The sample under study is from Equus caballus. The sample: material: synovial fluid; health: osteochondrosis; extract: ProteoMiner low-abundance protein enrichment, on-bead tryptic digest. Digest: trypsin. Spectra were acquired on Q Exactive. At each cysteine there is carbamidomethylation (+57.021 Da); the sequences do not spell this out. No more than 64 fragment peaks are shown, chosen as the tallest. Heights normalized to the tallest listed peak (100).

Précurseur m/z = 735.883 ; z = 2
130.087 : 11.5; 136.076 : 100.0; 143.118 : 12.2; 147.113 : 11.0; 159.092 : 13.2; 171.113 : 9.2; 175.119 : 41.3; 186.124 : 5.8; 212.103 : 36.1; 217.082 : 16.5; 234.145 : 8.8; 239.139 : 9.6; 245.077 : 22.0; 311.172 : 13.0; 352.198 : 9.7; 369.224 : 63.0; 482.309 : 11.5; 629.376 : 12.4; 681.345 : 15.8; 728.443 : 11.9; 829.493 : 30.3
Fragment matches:
  175.119 y1
  369.224 y3
  482.309 y4
  629.376 y5
  728.443 y6
  829.493 y7
  245.077 b2
  352.198 y3-NH3
  217.082 a2
  212.103 internal-PN
  311.172 internal-PNV
Peptide call: DESPNVTVFIPPR
Confidence: very strong, 99%
Not ruled out: none
Modifications: none
Molecular formula: C66H103N17O21
Bonds covered: 7 of 12
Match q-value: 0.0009
From protein: Ig mu chain C region (IGHM, A0A3Q2H908)
Residues: 234-246
Species: Equus caballus
Cleavage: one end was not made by the enzyme